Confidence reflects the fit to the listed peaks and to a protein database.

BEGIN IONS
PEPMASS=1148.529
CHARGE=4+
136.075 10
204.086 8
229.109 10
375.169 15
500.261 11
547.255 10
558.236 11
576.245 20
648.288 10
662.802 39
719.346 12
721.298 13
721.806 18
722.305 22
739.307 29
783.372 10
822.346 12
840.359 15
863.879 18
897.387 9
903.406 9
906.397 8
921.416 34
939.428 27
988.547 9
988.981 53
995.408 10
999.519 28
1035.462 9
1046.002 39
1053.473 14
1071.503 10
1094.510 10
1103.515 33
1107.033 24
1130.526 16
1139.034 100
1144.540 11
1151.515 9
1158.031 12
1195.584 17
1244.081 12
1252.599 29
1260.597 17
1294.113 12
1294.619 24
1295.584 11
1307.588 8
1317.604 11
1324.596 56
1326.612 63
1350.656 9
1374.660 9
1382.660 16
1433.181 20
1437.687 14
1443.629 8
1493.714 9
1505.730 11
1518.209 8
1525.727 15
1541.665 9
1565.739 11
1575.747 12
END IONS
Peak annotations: no assignments
Potential peptides: unidentified
Measured neutral mass: 4590.087 Da

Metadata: The sample analysed here came from Arabidopsis thaliana. Sample details: material: aerial parts; treatment: wind 4 m/s for 5 min; genotype: MKK1-TurboID transgenic. The mass spectrometer was Orbitrap Fusion Lumos.